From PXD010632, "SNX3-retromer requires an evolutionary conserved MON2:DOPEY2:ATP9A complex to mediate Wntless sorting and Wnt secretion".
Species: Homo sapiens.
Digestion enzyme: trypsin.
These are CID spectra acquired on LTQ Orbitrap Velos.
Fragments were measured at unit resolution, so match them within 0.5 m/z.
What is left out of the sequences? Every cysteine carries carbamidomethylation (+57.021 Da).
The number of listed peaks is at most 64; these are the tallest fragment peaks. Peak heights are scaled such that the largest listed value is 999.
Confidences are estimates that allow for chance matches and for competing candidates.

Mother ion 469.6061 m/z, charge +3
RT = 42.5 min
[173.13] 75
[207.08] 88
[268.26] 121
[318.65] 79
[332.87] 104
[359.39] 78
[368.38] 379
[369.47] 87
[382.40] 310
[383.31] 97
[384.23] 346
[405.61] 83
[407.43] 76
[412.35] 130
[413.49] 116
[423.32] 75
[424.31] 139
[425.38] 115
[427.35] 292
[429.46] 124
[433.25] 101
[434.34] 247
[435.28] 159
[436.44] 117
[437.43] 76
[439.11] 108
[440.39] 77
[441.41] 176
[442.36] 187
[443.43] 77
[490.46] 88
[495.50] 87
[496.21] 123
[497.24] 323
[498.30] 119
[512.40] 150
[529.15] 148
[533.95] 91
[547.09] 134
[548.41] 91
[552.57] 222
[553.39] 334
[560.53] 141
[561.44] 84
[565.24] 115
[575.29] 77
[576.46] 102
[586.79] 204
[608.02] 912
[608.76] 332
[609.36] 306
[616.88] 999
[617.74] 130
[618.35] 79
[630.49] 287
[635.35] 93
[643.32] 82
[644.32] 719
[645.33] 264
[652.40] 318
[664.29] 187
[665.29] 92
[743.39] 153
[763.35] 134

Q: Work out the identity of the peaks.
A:
| m/z | ion |
|---|---|
| 384.23 | y3 +AQR(+10.01) |
| 497.24 | y4 +I |
| 644.32 | y5 +F |
| 743.39 | y6 +V |
| 490.46 | y8²⁺ +HV |
| 586.79 | y10²⁺ +GK(+8.01) |
| 630.49 | y11²⁺ +S |
| 565.24 | b5 |
| 664.29 | b6 +V |
| 332.87 | b6²⁺ |
| 763.35 | b7 +V |
| 382.40 | b7²⁺ |
| 512.40 | b9²⁺ +FI |
| 207.08 | a2 |
| 498.30 | y4 isotope |
| 645.33 | y5 isotope |
| 665.29 | b6 isotope |

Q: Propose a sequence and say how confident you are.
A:
* FSGK(+8.01)HVVFIAQR(+10.01) (confidence 99%)

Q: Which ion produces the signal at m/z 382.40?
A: m/z: 382.40 | Ion: b7²⁺ | Description: the first 7 residues (FSGKHVV), charge 2+

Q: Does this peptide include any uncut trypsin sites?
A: Zero.